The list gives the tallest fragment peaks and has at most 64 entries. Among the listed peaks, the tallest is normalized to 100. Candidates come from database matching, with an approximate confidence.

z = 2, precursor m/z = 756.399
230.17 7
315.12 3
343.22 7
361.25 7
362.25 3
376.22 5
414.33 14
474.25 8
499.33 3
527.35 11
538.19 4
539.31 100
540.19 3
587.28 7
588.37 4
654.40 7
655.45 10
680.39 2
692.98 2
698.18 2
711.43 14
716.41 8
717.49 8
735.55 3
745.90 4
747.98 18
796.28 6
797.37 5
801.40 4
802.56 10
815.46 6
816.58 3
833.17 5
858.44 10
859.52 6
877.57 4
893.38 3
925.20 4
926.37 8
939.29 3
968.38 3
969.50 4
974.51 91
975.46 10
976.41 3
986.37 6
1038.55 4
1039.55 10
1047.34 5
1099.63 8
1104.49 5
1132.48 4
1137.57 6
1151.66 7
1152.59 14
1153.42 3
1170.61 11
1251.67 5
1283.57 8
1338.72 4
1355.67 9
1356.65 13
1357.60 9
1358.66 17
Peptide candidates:
  (tmt)-MLLEVC(cam)QFSR: 0.90
Modifications: a TMT 6/10/11-plex tag on the N-terminus and carbamidomethylation on C6; Elemental formula: C63[13C]4H111N16[15N]O18S2; Intensity explained: 10%; Backbone bonds with an ion: 5 of 9; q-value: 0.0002; From protein: Spectrin beta chain, erythrocytic (SPTB, P11277); Protein's organism: Homo sapiens; Order not fixed by the main ion series: C6-R10
Fragment annotation:
y6 796.28
y8 1038.55
y9 1151.66
b1 361.25
b2 474.25
b3 587.28
b4 716.41
b5 815.46
y5-NH3 680.39
b5 13C 816.58

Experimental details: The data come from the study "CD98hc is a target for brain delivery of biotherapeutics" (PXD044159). Sample organism: Homo sapiens. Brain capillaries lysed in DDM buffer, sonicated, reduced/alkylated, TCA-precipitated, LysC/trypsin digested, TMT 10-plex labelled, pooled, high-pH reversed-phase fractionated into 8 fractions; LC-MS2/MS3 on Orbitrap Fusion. Enzyme: trypsin. For these measurements the instrument was Orbitrap Fusion and fragmentation was done by CID. Expect fragment mass errors of up to 0.5 m/z.